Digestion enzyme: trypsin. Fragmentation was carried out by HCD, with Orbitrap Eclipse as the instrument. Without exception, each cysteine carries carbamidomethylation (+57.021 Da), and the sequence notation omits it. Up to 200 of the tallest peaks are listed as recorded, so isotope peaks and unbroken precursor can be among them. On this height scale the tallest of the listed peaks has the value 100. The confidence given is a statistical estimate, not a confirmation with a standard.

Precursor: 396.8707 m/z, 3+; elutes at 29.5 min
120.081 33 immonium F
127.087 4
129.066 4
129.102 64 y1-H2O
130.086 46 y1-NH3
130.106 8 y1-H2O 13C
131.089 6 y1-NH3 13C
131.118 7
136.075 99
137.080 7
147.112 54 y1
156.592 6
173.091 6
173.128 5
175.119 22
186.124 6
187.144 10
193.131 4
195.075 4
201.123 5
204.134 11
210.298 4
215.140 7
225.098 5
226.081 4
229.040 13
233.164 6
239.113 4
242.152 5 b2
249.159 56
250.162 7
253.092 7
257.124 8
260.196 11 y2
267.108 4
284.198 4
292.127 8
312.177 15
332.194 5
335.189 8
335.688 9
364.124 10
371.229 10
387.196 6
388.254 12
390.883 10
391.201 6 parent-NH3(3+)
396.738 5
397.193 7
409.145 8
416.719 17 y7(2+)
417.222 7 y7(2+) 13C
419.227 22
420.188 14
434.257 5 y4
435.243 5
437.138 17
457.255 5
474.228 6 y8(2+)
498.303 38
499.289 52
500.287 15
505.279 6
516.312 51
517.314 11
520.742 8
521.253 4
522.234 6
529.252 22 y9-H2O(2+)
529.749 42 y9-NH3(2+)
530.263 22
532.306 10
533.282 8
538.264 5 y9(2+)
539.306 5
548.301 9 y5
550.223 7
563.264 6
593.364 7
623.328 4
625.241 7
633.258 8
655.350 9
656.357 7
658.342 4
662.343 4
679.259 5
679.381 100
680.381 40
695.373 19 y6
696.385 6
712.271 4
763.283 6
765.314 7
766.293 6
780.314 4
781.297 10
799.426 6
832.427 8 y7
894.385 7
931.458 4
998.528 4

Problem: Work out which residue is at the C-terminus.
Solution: K (lysine).

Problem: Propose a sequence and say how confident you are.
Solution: IQDHFNSSIK - 99%
Probably mixed in: KFLEHLSGAGK, charge 3, m/z 396.22; its peaks: y2 204.13, y4 332.19, y5 419.23, y6 532.31, b5 655.35